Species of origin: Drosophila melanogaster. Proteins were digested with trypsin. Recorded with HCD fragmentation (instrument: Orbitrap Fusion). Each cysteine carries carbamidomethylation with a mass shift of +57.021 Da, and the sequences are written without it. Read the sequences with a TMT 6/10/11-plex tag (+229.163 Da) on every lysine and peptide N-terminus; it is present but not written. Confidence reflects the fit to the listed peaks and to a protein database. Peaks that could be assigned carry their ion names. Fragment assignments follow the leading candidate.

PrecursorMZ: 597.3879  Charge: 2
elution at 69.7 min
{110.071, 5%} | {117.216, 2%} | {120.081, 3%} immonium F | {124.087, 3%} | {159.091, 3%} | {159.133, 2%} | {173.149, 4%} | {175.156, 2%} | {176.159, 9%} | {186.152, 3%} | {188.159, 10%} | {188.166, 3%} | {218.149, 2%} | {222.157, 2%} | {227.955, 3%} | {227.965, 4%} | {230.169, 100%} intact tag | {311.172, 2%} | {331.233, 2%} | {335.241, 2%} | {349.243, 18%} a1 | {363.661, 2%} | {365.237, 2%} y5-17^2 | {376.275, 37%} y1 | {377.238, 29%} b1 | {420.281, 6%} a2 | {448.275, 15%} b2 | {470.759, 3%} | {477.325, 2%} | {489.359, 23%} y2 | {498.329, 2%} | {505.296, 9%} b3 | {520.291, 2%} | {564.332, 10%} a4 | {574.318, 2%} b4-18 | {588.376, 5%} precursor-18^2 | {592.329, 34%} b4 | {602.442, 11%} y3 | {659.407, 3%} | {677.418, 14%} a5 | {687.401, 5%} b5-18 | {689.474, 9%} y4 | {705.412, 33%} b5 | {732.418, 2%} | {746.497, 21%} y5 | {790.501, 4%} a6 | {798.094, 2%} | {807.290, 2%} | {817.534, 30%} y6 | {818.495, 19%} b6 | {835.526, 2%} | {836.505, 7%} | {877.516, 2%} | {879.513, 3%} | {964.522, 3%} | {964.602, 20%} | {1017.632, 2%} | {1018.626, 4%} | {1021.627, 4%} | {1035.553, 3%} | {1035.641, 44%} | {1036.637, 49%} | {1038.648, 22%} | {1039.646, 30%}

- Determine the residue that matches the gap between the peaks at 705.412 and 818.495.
  Gap: 113.083 | Match: leucine or isoleucine (L/I) | Residue mass: 113.084

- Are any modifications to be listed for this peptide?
  None to report.

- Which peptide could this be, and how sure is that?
    FAGSLLK, probability 0.99

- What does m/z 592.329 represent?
  The ion b4 gives the peak at m/z 592.329; it corresponds to the first 4 residues (FAGS), charge 1+.

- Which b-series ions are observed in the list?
  b1, b2, b3, b4, b5 and b6.

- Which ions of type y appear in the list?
  y1, y2, y3, y4, y5 and y6.

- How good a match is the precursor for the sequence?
  The calculated m/z equals 597.3865; accordingly, the error equals +2.3 ppm.